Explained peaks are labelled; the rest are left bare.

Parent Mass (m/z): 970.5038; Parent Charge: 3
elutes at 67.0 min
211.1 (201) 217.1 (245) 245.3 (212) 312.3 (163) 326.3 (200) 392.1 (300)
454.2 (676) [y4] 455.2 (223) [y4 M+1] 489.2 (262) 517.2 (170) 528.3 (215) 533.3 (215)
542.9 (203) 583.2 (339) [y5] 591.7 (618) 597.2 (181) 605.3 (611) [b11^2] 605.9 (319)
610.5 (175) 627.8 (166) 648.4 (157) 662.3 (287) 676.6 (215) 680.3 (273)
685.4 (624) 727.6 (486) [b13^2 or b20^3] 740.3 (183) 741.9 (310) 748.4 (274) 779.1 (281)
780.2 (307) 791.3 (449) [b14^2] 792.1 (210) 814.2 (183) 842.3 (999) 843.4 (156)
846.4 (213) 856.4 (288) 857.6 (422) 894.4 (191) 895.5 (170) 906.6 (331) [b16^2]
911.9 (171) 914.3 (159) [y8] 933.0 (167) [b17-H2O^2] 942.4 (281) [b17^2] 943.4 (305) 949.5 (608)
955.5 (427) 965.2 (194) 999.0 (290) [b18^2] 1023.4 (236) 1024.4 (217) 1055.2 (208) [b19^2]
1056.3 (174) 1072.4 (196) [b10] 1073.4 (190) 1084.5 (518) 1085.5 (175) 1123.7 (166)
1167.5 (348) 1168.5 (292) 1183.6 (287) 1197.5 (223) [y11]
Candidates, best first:
- SGALRDMVQNHIMQMVALLAM[Oxidation]EPPIK | fairly confident, 90%
Mass error: +3.4 ppm | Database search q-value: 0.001 | Taxon: Bacillus subtilis | Neutral mass: 2908.490 Da | Order not fixed by the main ion series: S1-N10, I12-Q14, A20-M21, P23-K26

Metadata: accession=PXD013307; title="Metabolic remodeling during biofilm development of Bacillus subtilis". The origin of the sample is Bacillus subtilis subsp. subtilis NCIB 3610 = ATCC 6051 = DSM 10. Conditions of this sample: strain: NCIB 3610; material: pellicle biofilm cells; time: 32 h. For digestion, trypsin was used. Peptides were fragmented with HCD. Low-resolution MS/MS; allow 0.5 m/z on fragment masses.